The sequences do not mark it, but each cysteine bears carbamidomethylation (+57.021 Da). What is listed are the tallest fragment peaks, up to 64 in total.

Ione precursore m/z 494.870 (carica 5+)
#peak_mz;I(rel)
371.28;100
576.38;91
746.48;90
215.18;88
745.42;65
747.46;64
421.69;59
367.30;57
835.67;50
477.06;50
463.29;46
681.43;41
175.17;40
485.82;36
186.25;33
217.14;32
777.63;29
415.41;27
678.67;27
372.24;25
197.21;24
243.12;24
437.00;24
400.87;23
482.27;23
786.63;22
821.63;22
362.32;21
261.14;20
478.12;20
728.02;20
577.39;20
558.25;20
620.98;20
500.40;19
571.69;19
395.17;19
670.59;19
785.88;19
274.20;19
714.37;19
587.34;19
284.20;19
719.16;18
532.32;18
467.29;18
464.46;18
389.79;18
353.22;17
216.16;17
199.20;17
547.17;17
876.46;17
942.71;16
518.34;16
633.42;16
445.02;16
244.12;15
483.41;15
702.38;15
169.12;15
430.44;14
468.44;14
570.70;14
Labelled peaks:
ion	m/z
y1	175.17
y2	274.20
y3	371.28
y3^2+	186.25
y5	587.34
y6	702.38
b14^2+	785.88
b15^2+	835.67
b17^2+	942.71
y3-H2O	353.22
y4 or b9^2+	500.40
y3 isotope	372.24
Suggested sequence: SGAPWFKKPLRNTSVVDSEPVR
How sure: high
Chemical formula: C111H176N32O32; Theoretical neutral mass: 2469.3128 Da; Share of listed intensity explained: 20%; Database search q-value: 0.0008; Precursor neutral mass: 2469.314 Da; Order not shown by the fragments: S1-S14, S18-E19

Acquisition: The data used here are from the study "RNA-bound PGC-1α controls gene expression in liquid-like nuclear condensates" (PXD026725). Sample: Mus musculus. Proteins were digested with trypsin. Fragment tolerance: 0.5 m/z.